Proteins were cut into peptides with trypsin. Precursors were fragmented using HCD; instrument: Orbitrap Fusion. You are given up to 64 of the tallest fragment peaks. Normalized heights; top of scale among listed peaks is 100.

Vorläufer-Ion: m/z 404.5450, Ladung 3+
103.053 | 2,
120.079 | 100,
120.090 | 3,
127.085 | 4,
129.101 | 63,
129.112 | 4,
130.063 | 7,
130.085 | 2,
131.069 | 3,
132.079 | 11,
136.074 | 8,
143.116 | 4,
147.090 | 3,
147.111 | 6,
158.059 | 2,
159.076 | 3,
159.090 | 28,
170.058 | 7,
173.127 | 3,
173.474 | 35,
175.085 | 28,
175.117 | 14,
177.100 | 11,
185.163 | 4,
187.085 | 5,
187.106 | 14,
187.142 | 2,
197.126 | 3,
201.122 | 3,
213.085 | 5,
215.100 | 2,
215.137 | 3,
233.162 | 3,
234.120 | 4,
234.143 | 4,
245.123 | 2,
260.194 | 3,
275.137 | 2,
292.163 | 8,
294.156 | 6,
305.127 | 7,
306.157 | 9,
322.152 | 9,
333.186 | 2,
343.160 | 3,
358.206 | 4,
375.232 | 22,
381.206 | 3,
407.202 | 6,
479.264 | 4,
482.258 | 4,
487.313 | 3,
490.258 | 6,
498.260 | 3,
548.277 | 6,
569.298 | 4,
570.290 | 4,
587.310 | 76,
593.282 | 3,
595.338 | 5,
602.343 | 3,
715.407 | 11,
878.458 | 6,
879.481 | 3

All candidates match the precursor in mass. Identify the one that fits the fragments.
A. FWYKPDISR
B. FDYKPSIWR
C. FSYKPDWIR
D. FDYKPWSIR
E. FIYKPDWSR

FWYKPDISR, listed as A. A count of matched b and y ions gives 8 for A, 1 for B, 1 for C, 2 for D and 1 for E.

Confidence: high
Ions assigned: 175.117 is y1 | 375.232 is y3 | 490.258 is y4 | 587.310 is y5 | 294.156 is y5²⁺ | 715.407 is y6 | 358.206 is y6²⁺ | 878.458 is y7 | 245.123 is y2-NH3 | 569.298 is y5-H2O | 306.157 is a2 | 173.127 is IS-CO internal | 201.122 is IS internal | 213.085 is PD internal | 292.163 is YK internal | 120.079 is immonium F | 129.112 is immonium R | 136.074 is immonium Y | 159.090 is immonium W